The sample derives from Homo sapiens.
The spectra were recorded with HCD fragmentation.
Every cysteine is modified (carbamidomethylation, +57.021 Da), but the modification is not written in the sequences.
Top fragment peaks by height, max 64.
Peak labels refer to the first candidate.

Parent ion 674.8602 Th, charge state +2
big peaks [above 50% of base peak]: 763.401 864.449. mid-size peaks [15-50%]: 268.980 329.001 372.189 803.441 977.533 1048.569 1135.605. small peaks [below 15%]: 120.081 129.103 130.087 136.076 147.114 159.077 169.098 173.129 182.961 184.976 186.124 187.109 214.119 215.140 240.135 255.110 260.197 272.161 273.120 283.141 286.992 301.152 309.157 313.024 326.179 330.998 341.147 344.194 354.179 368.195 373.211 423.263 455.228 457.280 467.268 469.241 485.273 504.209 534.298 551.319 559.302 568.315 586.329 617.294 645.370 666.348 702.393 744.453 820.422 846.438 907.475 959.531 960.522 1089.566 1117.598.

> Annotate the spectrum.
763.401 y6 | 864.449 y7 | 977.533 y8 | 1135.605 y10 | 1048.569 y9 | 372.189 b5 | 354.179 b5-H2O | 214.119 b3 | 301.152 b4 | 341.147 internal PDQ | 551.319 y4 | 129.103 y1-H2O | 457.280 a6 | 666.348 y5 | 147.114 y1 | 504.209 internal PDQY | 423.263 y3 | 344.194 a5 | 283.141 b4-H2O | 136.076 Imm-Y | 617.294 internal PDQYL | 187.109 internal VS | 485.273 b6 | 959.531 y8-H2O | 568.315 b7-H2O | 159.077 internal SA | 1117.598 y10-H2O | 215.140 internal LT | 272.161 internal SAL | 559.302 y10-H2O 2+ | 467.268 b6-H2O | 186.124 a3 | 260.197 y2 | 373.211 internal SALT | 130.087 y1-NH3 | 169.098 internal VS-H2O | 534.298 y4-NH3 | 846.438 y7-H2O

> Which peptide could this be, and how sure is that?
GGVSALTPDQYLK
Chance of being right: 0.99

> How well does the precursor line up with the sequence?
Referenced to the computed m/z of 674.8590, the error is +1.8 ppm.